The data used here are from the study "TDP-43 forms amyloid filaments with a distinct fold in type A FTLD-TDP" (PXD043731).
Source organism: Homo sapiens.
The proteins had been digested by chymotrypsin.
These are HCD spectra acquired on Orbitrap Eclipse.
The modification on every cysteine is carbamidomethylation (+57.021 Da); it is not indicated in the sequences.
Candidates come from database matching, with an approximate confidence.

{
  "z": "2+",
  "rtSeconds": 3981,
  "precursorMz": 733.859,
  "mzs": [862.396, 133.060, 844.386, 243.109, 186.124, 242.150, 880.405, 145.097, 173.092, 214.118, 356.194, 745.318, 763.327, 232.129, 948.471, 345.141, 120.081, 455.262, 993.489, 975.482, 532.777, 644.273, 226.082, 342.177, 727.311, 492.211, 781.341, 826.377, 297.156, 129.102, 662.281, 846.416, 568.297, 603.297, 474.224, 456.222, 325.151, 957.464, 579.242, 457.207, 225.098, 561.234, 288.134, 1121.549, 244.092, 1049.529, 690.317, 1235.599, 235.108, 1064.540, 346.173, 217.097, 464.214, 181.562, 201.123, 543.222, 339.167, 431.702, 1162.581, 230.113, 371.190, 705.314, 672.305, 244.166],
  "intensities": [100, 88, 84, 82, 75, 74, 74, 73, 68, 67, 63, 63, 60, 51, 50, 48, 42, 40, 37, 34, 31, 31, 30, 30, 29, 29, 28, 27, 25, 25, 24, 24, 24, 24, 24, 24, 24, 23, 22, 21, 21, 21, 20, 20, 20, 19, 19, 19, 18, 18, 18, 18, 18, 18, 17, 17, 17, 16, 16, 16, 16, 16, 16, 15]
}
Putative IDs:
1) TAGDFSTTVIQNVN	99%
Chemical formula: C62H99N17O24; Theoretical neutral mass: 1465.7049 Da; Matched intensity: 61%; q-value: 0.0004; Protein match: V-type proton ATPase subunit D (ATP6V1D, Q9Y5K8); Position in protein: 75-88; Protein's organism: Homo sapiens; Order taken from the database: T1-A2
Fragment matches: 862.396 b9-H2O, 133.060 y1, 243.109 internal-QN, 242.150 internal-IQ, 880.405 b9, 145.097 a2, 173.092 b2, 214.118 y2-H2O, 356.194 internal-IQN, 763.327 b8-H2O, 232.129 y2, 345.141 b4, 120.081 immonium F, 455.262 internal-VIQN, 993.489 b10, 975.482 b10-H2O, 342.177 internal-QNV, 492.211 b5, 781.341 b8, 662.281 b7-H2O, 456.222 y4-H2O, 579.242 b6, 457.207 y4-NH3, 561.234 b6-H2O, 1121.549 b11, 244.092 internal-AGD, 1235.599 b12, 235.108 internal-FS, 346.173 y3, 217.097 internal-FS-H2O, 464.214 a5, 201.123 internal-TV, 230.113 b3